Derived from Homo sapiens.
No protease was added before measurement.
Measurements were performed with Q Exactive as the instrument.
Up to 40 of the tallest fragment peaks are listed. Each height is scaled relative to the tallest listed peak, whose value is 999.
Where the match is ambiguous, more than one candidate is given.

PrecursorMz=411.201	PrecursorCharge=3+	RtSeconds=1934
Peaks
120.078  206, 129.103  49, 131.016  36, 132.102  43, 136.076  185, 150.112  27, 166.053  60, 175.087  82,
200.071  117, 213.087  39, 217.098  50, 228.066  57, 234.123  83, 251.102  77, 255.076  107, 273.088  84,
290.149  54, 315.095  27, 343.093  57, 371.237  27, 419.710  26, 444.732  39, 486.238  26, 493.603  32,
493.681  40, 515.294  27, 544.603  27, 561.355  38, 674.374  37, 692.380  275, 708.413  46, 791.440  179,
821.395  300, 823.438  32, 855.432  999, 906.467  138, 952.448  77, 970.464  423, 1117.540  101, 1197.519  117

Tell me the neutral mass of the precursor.
Neutral mass = 3 × (m/z − 1.00728) = 1230.581 Da.

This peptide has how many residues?
9 residues.

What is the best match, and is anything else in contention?
NFDYLRKEM[Oxidation]
Confidence: 0.99

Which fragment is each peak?
855.432 → y6
970.464 → y7
692.380 → y5
120.078 → F immonium
136.076 → Y immonium
791.440 → y6-CH4SO
906.467 → y7-CH4SO
1117.540 → y8
234.123 → a2
952.448 → y7-H2O
166.053 → y1
290.149 → y4^2
674.374 → y5-H2O
515.294 → y4-CH4SO
419.710 → y6-NH3^2

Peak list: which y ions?
y1, y4, y5, y6, y7 and y8.

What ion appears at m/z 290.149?
You are looking at y4^2 at m/z 290.149, which corresponds to the last 4 residues (RKEM), charge 2+.